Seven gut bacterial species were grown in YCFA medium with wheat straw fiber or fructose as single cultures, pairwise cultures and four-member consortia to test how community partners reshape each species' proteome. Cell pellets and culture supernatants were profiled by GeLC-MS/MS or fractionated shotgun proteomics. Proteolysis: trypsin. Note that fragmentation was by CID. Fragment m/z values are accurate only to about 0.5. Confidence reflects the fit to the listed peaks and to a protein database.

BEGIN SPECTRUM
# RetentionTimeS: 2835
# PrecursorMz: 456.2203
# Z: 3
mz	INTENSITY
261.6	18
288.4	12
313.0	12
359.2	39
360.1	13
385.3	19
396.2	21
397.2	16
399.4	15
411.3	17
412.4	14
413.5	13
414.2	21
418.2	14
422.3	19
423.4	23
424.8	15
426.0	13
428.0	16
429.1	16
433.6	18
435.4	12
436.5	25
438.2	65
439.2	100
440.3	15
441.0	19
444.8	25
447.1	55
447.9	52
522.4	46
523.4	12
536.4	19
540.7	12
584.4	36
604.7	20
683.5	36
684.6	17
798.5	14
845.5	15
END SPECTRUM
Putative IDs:
1. VELSDDGEYALR - 90%
Modifications: none
Chemical formula: C58H91N15O23
Theoretical neutral mass: 1365.6412 Da
Precursor mass error: -1.6 ppm
Share of listed intensity explained: 18%
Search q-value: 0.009
Protein: Ig-like domain (Group 3) (SAMN02745229_03264, A0A1M6C3D4)
Protein positions: 791-802
Species: Butyrivibrio fibrisolvens
Observed mass: 1365.639 Da
What each peak is:
m/z 261.6: y4^2
m/z 359.2: y3
m/z 360.1: y3+i
m/z 414.2: b8-18^2
m/z 423.4: b8^2
m/z 522.4: y4
m/z 523.4: y4+i